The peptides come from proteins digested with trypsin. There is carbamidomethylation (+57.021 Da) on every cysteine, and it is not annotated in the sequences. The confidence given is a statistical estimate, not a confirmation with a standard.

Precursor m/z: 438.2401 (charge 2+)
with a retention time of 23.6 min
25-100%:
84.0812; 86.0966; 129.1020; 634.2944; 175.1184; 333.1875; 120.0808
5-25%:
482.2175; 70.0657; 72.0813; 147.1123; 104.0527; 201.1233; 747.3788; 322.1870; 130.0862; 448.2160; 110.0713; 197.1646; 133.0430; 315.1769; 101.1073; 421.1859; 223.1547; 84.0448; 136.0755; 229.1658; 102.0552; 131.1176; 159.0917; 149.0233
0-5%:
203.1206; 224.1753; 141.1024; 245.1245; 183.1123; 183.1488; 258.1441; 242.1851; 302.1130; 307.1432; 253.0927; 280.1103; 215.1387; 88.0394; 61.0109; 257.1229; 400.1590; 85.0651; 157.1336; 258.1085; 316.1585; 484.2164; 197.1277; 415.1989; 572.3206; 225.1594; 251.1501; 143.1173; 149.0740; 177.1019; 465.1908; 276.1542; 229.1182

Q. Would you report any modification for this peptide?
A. None to report.

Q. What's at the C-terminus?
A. Residue: arginine (R).

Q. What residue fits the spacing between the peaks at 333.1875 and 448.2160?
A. Here the gap is 115.0285, a match for aspartate (D) with its residue mass of 115.0269.

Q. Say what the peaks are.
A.
- 175.12: y1 +R
- 333.19: y3 +AS
- 448.22: y4 +D
- 634.29: y5 +W
- 747.38: y6 +L
- 242.19: b2 +KL
- 245.12: y2-NH3
- 315.18: y3-H2O
- 316.16: y3-NH3
- 224.18: b2-H2O
- 225.16: b2-NH3
- 101.11: a1
- 415.20: LWD internal
- 84.08: imm(K-NH3)
- 86.10: imm(L/I)
- 88.04: imm(D)
- 159.09: imm(W)

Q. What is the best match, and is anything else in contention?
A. KLWDASR (0.99)

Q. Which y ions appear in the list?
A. y1, y3, y4, y5 and y6.

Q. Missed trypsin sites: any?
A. Total missed: 1 (after K1).